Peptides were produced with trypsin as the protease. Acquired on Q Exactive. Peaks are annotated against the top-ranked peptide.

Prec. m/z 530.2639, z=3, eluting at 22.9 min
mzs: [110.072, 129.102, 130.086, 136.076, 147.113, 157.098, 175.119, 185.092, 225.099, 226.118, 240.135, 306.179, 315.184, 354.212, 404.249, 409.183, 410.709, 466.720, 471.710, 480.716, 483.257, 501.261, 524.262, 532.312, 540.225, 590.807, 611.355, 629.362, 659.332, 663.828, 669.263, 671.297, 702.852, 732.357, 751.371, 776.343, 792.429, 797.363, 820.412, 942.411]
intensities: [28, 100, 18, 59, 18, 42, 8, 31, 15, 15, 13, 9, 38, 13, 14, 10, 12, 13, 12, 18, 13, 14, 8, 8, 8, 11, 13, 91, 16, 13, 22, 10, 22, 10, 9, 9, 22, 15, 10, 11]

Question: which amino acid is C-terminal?
Lysine, written K.

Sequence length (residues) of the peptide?
The peptide is 13 residues long.

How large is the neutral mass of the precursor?
By the relation M = (m/z − 1.00728) × 3, M is 1587.770 Da.

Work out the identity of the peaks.
110.072 = immonium H, 129.102 = y1-H2O, 130.086 = y1-NH3, 136.076 = immonium Y, 147.113 = y1, 157.098 = a2, 185.092 = b2, 225.099 = int. SH, 226.118 = int. PQ, 306.179 = y5-H2O++, 315.184 = y5++, 354.212 = int. PQK, 404.249 = y3, 409.183 = b4, 471.710 = b8-H2O++, 480.716 = b8++, 483.257 = int. PQKE, 524.262 = parent-H2O+++, 532.312 = y4, 540.225 = b5, 590.807 = y9++, 611.355 = y5-H2O, 629.362 = y5, 659.332 = y10++, 669.263 = b6, 702.852 = y11++, 751.371 = y12++, 792.429 = y6, 797.363 = b7, 942.411 = b8-H2O

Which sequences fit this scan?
{"SPSHMEKYPQKEK": "99%"}